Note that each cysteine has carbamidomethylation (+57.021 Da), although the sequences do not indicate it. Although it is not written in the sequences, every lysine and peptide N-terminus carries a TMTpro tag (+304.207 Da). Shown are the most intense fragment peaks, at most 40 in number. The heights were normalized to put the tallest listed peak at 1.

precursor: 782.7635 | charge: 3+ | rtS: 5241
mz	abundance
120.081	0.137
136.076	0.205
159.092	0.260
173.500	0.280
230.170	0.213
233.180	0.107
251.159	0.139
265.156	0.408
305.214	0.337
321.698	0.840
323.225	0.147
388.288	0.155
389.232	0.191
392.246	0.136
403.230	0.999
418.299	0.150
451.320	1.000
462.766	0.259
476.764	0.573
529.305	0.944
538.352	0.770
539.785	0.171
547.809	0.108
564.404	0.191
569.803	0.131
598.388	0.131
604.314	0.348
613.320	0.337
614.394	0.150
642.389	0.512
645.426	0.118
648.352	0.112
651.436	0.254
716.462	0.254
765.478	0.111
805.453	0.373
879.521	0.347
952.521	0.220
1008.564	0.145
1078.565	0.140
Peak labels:
- 451.320: y1
- 538.352: y2
- 651.436: y3
- 765.478: y4
- 879.521: y6
- 1008.564: y7
- 392.246: b1
- 529.305: b2
- 265.156: b2++
- 642.389: b3
- 321.698: b3++
- 805.453: b4
- 403.230: b4++
- 952.521: b5
- 476.764: b5++
- 569.803: b6++
- 613.320: b7++
- 604.314: b7-H2O++
- 614.394: a3
- 120.081: immonium F
- 136.076: immonium Y
- 159.092: immonium W
- 305.214: cleaved tag
Assignment: SHIYFWSLEGGNLSK - firm, 99%
Chemical formula: C97[13C]14H166N22[15N]4O29 | Theoretical neutral mass: 2345.2665 Da | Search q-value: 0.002 | Taxon: Rattus norvegicus | Neutral mass: 2345.269 Da

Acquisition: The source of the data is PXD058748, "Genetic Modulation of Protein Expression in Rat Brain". Species sampled: Rattus norvegicus. Conditions of this sample: material: whole brain. Protein cleavage by trypsin. Instrument and fragmentation method: Orbitrap Fusion, HCD.